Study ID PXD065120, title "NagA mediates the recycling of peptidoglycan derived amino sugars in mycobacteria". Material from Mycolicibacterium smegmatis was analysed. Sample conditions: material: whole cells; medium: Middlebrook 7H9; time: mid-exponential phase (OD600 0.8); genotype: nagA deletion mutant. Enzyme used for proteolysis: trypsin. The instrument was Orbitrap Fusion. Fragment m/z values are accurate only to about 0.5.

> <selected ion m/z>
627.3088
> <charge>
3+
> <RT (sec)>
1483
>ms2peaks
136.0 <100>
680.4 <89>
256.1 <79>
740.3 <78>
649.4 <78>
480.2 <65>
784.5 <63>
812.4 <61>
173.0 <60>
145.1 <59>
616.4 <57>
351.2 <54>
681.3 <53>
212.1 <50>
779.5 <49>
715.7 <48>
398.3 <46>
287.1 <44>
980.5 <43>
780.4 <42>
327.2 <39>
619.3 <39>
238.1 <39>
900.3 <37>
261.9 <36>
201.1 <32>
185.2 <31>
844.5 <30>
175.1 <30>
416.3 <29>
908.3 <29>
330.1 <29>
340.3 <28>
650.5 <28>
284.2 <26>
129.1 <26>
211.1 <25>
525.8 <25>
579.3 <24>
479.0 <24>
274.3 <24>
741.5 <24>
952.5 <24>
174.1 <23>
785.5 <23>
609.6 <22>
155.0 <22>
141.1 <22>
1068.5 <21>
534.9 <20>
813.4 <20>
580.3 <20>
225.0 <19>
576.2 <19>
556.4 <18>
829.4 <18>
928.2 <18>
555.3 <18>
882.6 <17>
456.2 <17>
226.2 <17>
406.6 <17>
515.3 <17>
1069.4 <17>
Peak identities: y6 at 740.3; y7 +C(+57.02) at 900.3; y9 +PA at 1068.5; y9++ at 534.9; y10++ +Y at 616.4; b3 +GIR at 327.2; b7 at 649.4; b8 +Y at 812.4; b8++ at 406.6; b10 +PA at 980.5; b12++ +C(+57.02)P at 619.3; y1-H2O at 129.1; y9-H2O++ at 525.8; imm. Y at 136.0; b7 isotope at 650.5; b8 isotope at 813.4; y9 isotope at 1069.4
Peptide candidates: {"GIRPAPGYPAC(+57.02)PEHTEK": "90%"}
Calculated monoisotopic mass: 1878.9047 Da; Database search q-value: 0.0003; From protein: Methionine synthase (metH, A0QZX6); Protein positions: 1150-1166; Taxon: Mycolicibacterium smegmatis; Measured neutral mass: 1878.905 Da; Residues whose order the peaks leave open: G1-R3, P4-G7, P9-A10, E13-K17